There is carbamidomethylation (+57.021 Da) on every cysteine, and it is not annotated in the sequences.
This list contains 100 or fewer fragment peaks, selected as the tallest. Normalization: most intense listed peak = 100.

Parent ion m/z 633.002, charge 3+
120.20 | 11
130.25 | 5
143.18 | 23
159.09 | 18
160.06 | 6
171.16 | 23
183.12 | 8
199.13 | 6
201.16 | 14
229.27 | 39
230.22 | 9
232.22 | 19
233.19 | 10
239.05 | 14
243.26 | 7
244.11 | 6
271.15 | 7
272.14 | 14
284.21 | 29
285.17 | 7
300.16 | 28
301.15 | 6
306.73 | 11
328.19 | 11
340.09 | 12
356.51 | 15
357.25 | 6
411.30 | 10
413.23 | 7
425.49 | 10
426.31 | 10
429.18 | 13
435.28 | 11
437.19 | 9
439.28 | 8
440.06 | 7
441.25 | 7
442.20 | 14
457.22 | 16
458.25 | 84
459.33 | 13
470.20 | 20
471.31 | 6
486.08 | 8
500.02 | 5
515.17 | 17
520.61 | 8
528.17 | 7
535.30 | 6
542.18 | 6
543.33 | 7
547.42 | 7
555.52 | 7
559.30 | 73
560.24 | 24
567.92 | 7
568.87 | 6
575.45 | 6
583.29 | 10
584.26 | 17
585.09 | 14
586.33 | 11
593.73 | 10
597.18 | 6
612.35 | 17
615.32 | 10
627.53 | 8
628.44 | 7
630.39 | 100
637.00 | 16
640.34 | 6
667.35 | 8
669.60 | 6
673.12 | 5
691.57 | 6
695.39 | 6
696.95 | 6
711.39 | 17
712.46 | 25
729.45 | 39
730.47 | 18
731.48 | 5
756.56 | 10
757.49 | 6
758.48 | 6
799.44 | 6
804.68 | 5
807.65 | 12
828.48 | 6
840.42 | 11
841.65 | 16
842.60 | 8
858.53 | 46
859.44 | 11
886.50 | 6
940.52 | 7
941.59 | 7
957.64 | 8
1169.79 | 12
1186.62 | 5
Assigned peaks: 232.22 y2, 458.25 y4, 559.30 y5, 630.39 y6, 729.45 y7, 858.53 y8, 957.64 y9, 807.65 y14(2+), 171.16 b2, 284.21 b3, 583.29 b5, 712.46 b6, 940.52 b8, 441.25 y4-NH3, 612.35 y6-H2O, 840.42 y8-H2O, 143.18 a2, 711.39 y7-H2O or b13-H2O(2+), 159.09 immonium W, 459.33 y4 iso1, 560.24 y5 iso1, 730.47 y7 iso1, 859.44 y8 iso1
Match: GLLWLEPMVEVATPEGR (prob. 99%)
Chemical formula: C86H137N21O25S
Monoisotopic mass: 1895.9815 Da
Share of listed intensity explained: 46%
Bonds covered: 11 of 16
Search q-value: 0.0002

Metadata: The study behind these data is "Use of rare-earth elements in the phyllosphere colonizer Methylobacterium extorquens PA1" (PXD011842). Material from Methylorubrum extorquens PA1 was analysed. Cells lysed in 8 M urea by sonication, reduced with TCEP, alkylated with iodoacetamide, trypsin-digested, C18-desalted; nanoLC on a 50 cm EASY-Spray C18 column, Orbitrap Fusion DDA top-speed with HCD and ion-trap MS2. Experimental condition: strain: PA1; material: bacterial cells. Protease: trypsin. Instrument: Orbitrap Fusion (fragmentation by HCD). Expect fragment mass errors of up to 0.5 m/z.